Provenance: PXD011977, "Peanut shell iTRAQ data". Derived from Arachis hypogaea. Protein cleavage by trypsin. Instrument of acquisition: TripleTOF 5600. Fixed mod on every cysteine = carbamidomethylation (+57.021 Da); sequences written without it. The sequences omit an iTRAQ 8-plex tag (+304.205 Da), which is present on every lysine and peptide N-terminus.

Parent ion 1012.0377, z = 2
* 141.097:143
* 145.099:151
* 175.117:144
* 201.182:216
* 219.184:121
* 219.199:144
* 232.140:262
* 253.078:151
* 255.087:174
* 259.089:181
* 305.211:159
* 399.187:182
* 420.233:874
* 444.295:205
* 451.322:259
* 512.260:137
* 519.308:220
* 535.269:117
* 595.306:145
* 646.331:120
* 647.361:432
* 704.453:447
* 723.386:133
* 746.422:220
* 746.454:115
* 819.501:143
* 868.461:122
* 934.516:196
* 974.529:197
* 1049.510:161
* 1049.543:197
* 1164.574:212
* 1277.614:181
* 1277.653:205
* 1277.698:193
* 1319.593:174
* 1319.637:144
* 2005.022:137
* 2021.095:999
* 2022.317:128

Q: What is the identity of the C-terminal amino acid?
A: Arginine, R.

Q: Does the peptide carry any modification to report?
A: Negative.

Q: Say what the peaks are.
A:
175.117 y(1)
232.140 y(2)
444.295 y(4)
704.453 y(6)
934.516 y(8)
1049.510 y(9)
1164.574 y(10)
1277.653 y(11)
420.233 b(1)
519.308 b(2)
647.361 b(3)
746.422 b(4)
974.529 b(6)
1319.637 b(9)
305.211 whole tag

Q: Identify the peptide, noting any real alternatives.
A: DVQVLDDDDFILVGR
Assignment confidence: 0.99

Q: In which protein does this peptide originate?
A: 4-hydroxy-tetrahydrodipicolinate synthase (Ahy_B08g089121, A0A444XWV8), residues 371 to 385 (shared; other genes: 3).

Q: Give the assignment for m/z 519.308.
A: The ion at m/z 519.308 is b(2), corresponding to the first 2 residues (DV), charge 1+.